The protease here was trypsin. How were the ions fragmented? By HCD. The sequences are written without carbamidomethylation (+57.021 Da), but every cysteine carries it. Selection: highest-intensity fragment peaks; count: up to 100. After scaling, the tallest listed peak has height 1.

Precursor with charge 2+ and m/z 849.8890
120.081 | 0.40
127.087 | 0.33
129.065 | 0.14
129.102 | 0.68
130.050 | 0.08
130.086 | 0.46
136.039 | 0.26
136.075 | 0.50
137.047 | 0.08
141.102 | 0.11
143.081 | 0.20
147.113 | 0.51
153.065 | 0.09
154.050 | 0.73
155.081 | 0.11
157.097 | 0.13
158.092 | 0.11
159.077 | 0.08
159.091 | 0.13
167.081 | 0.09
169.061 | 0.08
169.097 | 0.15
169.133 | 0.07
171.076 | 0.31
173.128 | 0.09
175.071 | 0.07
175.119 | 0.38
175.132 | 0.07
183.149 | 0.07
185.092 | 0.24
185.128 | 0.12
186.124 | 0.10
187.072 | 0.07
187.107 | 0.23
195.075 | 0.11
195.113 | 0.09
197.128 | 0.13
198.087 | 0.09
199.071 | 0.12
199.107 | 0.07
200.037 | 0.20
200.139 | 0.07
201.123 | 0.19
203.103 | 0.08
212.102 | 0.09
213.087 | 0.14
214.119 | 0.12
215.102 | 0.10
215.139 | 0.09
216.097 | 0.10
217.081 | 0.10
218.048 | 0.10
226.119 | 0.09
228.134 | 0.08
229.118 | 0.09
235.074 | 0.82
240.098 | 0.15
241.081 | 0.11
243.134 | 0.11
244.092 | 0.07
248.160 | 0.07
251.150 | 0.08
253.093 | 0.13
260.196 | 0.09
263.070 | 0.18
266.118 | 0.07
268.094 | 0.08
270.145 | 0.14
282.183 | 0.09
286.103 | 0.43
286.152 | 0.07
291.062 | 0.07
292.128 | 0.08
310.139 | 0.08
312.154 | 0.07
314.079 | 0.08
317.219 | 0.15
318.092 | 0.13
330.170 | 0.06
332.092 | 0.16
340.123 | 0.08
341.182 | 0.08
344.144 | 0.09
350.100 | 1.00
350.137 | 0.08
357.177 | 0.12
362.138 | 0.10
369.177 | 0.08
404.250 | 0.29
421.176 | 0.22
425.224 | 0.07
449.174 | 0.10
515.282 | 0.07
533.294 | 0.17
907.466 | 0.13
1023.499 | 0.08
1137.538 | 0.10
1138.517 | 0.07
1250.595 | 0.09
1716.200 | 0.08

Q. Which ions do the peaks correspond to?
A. {"129.102": "y1-H2O", "130.086": "y1-NH3", "147.113": "y1", "171.076": "b2-CH4SO", "235.074": "b2", "260.196": "y2", "286.103": "b3-CH4SO", "317.219": "y3", "318.092": "int. DDS", "332.092": "b3-H2O", "344.144": "int. LDD", "350.100": "b3", "362.138": "int. M[+15.9949]DV", "404.250": "y4", "421.176": "a4", "449.174": "b4", "515.282": "y5-H2O", "533.294": "y5", "907.466": "y9", "1137.538": "y11", "1250.595": "y12"}

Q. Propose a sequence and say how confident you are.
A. SM[+15.9949]DVLDDSSSLESGIK
Confidence: 99%

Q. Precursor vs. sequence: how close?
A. Using the theoretical m/z of 849.8906, one obtains an error of -1.8 ppm.

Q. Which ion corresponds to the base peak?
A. Ion b3 is the peak at m/z 350.100: the first 3 residues (SMD), charge 1+.

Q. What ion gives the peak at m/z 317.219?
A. The peak at m/z 317.219 is assigned to y3, which represents the last 3 residues (GIK), charge 1+.

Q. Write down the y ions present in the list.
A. y1, y2, y3, y4, y5, y9, y11 and y12.